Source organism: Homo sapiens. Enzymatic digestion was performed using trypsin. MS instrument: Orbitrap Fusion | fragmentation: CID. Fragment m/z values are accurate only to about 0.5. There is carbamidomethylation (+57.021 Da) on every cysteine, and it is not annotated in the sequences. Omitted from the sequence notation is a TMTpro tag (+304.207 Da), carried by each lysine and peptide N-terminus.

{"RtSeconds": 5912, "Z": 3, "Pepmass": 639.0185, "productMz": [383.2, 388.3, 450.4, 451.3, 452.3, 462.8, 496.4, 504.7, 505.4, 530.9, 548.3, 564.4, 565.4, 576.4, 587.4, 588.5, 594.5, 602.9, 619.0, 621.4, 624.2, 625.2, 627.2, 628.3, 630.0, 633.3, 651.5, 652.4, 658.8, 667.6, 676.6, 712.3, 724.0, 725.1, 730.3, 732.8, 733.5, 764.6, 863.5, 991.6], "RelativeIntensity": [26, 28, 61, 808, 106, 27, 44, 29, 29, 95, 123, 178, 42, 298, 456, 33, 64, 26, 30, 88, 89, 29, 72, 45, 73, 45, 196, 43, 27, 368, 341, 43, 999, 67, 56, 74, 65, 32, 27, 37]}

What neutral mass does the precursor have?
Take the m/z, subtract 1.00728, multiply what remains by 3, and you get 1914.034 Da.

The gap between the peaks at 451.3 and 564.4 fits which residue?
The observed gap, 113.1, agrees with the residue mass of leucine or isoleucine (L/I), 113.1.

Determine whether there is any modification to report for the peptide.
Negative.

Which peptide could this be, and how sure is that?
1. AETEQQCLSLK (firm)

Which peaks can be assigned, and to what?
451.3 → y_1
452.3 → y_1 isotope
462.8 → y_5(2+)
496.4 → b_6(2+)
505.4 → b_2
564.4 → y_2
565.4 → y_2 isotope
576.4 → b_7(2+)
624.2 → b_8-H2O(2+) or b_8-NH3(2+)
651.5 → y_3
652.4 → y_3 isotope
667.6 → b_9-H2O(2+)
676.6 → b_9(2+)
724.0 → b_10-H2O(2+)
764.6 → y_4
863.5 → b_5
991.6 → b_6